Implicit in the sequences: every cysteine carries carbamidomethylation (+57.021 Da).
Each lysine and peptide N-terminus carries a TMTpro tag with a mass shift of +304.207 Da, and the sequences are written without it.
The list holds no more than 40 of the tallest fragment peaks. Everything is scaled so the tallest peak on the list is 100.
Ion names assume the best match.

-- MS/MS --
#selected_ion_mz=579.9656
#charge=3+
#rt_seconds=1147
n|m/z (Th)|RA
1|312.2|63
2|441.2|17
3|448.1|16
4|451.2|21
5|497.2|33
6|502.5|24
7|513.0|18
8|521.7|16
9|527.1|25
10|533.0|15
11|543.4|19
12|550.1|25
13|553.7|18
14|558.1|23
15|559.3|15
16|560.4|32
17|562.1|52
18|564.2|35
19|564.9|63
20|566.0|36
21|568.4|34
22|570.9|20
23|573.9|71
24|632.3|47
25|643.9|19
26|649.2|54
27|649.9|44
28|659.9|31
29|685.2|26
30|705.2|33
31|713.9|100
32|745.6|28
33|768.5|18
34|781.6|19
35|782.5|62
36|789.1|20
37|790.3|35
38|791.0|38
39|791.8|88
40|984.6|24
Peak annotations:
312.2: y2
441.2: y3
497.2: y8 2+
553.7: y9 2+
573.9: p-H2O 3+
632.3: b3
649.2: b9 2+
659.9: y11 2+
685.2: y5
713.9: b10 2+
745.6: b4
782.5: b11 2+
First choice: DIVLNGHEDEHR (firm)
Mods: only the fixed ones
Formula: C67[13C]7H117N21[15N]2O25
Monoisotopic mass: 1736.8767 Da
Mass error: -1.0 ppm
Backbone bonds with an ion: 7 of 11
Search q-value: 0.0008
Organism: Mus musculus
Order taken from the database: I2-V3, N5-H7, E8-D9

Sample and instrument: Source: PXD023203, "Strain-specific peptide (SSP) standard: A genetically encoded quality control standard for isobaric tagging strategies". Taxonomy: Mus musculus. Experimental condition: material: liver; mixed channels: liver from 8 mouse strains (129S1/SvImJ, A/J, C57BL/6J, CAST/EiJ, NOD/ShiLtJ, NZO/HlLtJ, PWK/PhJ, WSB/EiJ). For digestion, trypsin was used. Acquisition: CID on Orbitrap Eclipse. Fragment m/z values are accurate only to about 0.5.